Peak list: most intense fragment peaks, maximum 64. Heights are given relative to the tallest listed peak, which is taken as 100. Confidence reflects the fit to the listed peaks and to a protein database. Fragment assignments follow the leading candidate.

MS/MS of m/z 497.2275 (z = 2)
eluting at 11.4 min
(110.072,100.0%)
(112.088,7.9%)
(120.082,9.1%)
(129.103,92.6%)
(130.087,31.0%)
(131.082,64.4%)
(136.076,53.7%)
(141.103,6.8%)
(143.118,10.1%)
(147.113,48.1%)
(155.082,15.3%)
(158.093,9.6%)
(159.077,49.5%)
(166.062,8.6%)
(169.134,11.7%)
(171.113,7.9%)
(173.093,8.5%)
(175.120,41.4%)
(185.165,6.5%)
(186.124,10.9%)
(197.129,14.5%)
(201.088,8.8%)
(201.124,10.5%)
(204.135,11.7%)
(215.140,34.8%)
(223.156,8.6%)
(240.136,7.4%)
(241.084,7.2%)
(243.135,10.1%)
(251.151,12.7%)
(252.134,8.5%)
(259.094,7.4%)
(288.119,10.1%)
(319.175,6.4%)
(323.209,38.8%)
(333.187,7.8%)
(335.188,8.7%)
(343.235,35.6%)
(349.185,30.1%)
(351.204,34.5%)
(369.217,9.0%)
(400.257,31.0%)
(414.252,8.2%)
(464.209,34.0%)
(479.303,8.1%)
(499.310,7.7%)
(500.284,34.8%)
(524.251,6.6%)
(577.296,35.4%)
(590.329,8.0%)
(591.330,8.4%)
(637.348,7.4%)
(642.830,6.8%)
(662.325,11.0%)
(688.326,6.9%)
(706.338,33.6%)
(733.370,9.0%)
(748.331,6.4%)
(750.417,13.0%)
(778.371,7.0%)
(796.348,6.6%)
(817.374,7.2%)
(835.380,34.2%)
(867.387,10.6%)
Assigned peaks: imm(R-NH3) = 112.088, a2 = 131.082, y1-NH3 = 158.093, b2 = 159.077, y1 = 175.120, b3 = 288.119, y3 = 349.185, y4 = 464.209, y5 = 577.296, y6-H2O = 688.326, y6 = 706.338, y7-H2O = 817.374, y7 = 835.380
Candidate peptides: {"SAEELDSSR": 0.99}
Mods: none; Calculated monoisotopic mass: 992.4411 Da; Precursor mass error: -0.6 ppm; Matched intensity: 29%; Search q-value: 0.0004; Precursor neutral mass: 992.440 Da; Order not fixed by the main ion series: S1-A2

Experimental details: For digestion, trypsin was used. The technique used to fragment the peptides was HCD.